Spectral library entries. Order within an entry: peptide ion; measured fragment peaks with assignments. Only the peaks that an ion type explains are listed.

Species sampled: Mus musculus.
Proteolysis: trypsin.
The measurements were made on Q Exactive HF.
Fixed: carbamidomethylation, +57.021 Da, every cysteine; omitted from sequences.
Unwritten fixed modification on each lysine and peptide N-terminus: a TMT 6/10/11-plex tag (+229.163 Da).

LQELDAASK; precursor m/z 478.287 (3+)
101.07 (2073) = imm(Q)
102.06 (1716) = imm(E)
141.07 (373) = int AS-H2O
159.08 (1205) = int AS
187.07 (395) = int DA
229.12 (593) = int LD
230.17 (9999) = tag ion
315.26 (632) = a1
343.25 (4755) = b1
376.28 (5512) = y1
443.32 (520) = a2
463.31 (7812) = y2
471.31 (4436) = b2
534.34 (2651) = y3
572.36 (2455) = a3
600.36 (9335) = b3
605.38 (574) = y4
720.41 (573) = y5
828.47 (5507) = b5
899.50 (410) = b6
Conf.: 99%

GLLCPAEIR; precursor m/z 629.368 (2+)
102.06 (978) = imm(E)
112.09 (438) = imm(R-NH3)
133.04 (824) = imm(C(cam))
158.09 (1324) = y1-NH3
175.12 (4206) = y1
230.17 (9999) = tag ion
271.18 (611) = y2-NH3
287.19 (1535) = b1
288.20 (3842) = y2
298.14 (1231) = int PAE
329.13 (546) = int CPA
372.28 (1147) = a2
400.28 (2009) = b2
411.22 (460) = int PAEI
458.17 (549) = int CPAE
485.36 (461) = a3
513.36 (2459) = b3
568.31 (701) = y5-NH3
585.33 (917) = y5
645.40 (1074) = a4
673.39 (3230) = b4
745.36 (436) = y6
813.49 (475) = a6
841.48 (630) = b6
858.45 (475) = y7
970.53 (952) = b7
Conf.: 99%

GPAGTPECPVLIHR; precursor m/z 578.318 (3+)
102.06 (830) = imm(E)
110.07 (4043) = imm(H)
133.04 (4538) = imm(C(cam))
158.09 (888) = y1-NH3
169.13 (2729) = int PV-CO
175.12 (6430) = y1
197.13 (2101) = int PV
199.11 (3755) = int TP
227.10 (4938) = int PE
230.17 (6747) = tag ion
251.15 (704) = int IH
259.20 (486) = a1
287.19 (2622) = b1
295.15 (2842) = y2-NH3
310.21 (2497) = int PVL
312.18 (2208) = y2
357.16 (1319) = int CPV
367.74 (475) = y6++
387.13 (1255) = int PEC
408.24 (623) = y3-NH3
425.26 (2215) = y3
427.29 (2345) = a3
455.28 (4284) = b3
470.24 (501) = int CPVL
484.31 (1057) = a4
512.30 (7568) = b4
521.32 (608) = y4-NH3
538.35 (4004) = y4
585.36 (7221) = a5
595.34 (3752) = b5-H2O
613.35 (8525) = b5
637.42 (2350) = y5
717.44 (1003) = y6-NH3
734.47 (9999) = y6
811.45 (1942) = a7
839.45 (2254) = b7
894.50 (2693) = y7
971.49 (677) = a8
999.48 (644) = b8
1005.53 (453) = y8-H2O
1023.54 (985) = y8
1120.59 (640) = y9
Conf.: 99%

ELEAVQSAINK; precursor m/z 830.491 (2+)
230.17 (9999) = tag ion
243.13 (233) = int LE
287.14 (193) = int QSA
314.17 (481) = int LEA
331.22 (1867) = a1
359.21 (4819) = b1
376.28 (2822) = y1
444.30 (940) = a2
472.30 (2256) = b2
490.32 (3010) = y2
573.35 (1295) = a3
601.34 (6035) = b3
603.40 (1535) = y3
644.38 (551) = a4
672.38 (5956) = b4
674.44 (980) = y4
743.45 (1070) = a5
761.47 (1776) = y5
771.45 (3208) = b5
821.48 (417) = p-H2O++
871.51 (578) = a6
872.50 (606) = y6-NH3
889.53 (1152) = y6
899.51 (1800) = b6
968.52 (671) = b7-H2O
986.53 (1256) = b7
988.60 (648) = y7
1039.56 (792) = b8-H2O
1057.57 (831) = b8
1059.64 (524) = y8
1170.66 (218) = b9
1188.68 (462) = y9
1301.77 (200) = y10
Conf.: 99%